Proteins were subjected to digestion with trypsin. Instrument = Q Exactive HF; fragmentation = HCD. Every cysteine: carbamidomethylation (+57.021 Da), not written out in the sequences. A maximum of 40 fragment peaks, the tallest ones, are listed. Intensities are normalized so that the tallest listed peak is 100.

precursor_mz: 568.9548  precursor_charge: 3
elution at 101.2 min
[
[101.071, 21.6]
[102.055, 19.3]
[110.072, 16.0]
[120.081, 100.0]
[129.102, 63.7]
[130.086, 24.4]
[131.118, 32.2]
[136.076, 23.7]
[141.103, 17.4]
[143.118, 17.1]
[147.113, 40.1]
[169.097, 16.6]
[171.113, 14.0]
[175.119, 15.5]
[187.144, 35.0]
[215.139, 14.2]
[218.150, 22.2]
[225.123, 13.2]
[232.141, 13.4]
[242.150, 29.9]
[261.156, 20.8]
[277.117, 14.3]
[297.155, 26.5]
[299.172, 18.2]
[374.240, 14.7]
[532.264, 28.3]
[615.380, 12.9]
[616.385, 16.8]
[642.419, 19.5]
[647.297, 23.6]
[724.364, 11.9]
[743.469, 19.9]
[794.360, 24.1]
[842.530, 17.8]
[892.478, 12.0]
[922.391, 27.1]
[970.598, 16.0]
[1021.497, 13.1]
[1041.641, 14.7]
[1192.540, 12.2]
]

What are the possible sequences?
{"IQGLTGNVQFDHYGR": 0.99}

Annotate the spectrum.
101.071 → Q immonium
110.072 → H immonium
120.081 → F immonium
136.076 → Y immonium
175.119 → y1
225.123 → b2-NH3
232.141 → y2
242.150 → b2
299.172 → b3
532.264 → y4
647.297 → y5
794.360 → y6
1192.540 → y10

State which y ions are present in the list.
y1, y2, y4, y5, y6 and y10.